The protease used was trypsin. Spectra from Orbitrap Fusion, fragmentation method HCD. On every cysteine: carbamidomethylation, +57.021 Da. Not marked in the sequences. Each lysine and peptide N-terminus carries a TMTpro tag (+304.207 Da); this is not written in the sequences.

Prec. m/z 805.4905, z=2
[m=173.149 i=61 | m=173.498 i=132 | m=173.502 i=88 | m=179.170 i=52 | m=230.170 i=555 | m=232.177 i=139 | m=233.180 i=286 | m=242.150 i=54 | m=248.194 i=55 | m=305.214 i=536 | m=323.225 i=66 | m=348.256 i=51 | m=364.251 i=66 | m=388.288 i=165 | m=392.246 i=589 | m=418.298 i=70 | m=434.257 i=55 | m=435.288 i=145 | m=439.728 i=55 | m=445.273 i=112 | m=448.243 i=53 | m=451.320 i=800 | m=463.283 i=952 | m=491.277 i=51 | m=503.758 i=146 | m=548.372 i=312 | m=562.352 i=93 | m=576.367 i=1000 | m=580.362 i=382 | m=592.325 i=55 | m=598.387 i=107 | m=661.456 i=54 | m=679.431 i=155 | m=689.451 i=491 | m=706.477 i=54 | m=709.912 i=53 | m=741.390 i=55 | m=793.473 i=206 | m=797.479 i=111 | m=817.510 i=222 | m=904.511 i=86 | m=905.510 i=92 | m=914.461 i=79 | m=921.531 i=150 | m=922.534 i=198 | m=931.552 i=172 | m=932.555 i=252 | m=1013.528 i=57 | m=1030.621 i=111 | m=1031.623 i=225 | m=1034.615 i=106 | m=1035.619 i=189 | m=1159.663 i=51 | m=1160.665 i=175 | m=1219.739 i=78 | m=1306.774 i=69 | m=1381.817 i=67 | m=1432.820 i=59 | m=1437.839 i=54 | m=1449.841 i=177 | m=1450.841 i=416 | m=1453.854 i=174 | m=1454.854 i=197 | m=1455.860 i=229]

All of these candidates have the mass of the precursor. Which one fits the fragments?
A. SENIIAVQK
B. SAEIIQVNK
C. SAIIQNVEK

Choose C, SAIIQNVEK.

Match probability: 0.99
Annotation: 242.150 [internal-IQ] | 305.214 [cleaved tag] | 364.251 [a1] | 392.246 [b1] | 435.288 [a2] | 445.273 [b2-18] | 451.320 [y1] | 463.283 [b2] | 548.372 [a3] | 562.352 [y2-18] | 576.367 [b3] | 580.362 [y2] | 661.456 [a4] | 679.431 [y3] | 689.451 [b4] | 793.473 [y4] | 817.510 [b5] | 904.511 [y5-17] | 905.510 [y5-17 13C] | 921.531 [y5] | 931.552 [b6] | 1030.621 [b7] | 1034.615 [y6] | 1159.663 [b8]